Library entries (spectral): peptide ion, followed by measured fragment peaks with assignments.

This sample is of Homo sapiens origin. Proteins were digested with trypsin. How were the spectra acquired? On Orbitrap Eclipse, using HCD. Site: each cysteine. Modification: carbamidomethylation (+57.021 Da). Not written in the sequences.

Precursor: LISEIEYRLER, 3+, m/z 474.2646
[160.127, 1.4],
[175.119, 7.0] (y1),
[190.636, 1.4],
[198.328, 1.4],
[199.162, 2.6],
[199.180, 28.6] (a2),
[217.081, 4.1] (internal SE),
[227.175, 5.3] (b2),
[368.708, 11.7] (y5^2+),
[386.368, 1.9],
[412.519, 1.5],
[433.234, 2.0] (y6^2+),
[489.771, 9.5] (y7^2+),
[520.158, 1.5],
[554.298, 3.7] (y8^2+),
[597.809, 100.0] (y9^2+),
[645.855, 2.8],
[654.351, 20.4] (y10^2+),
[683.082, 1.8],
[719.376, 4.0] (y5-17),
[848.427, 6.8],
[906.441, 2.0],
[961.514, 3.1] (y7-17),
[1020.492, 4.0],
[1021.517, 2.4],
[1038.514, 2.1],
[1098.773, 1.7]
Reliability: confident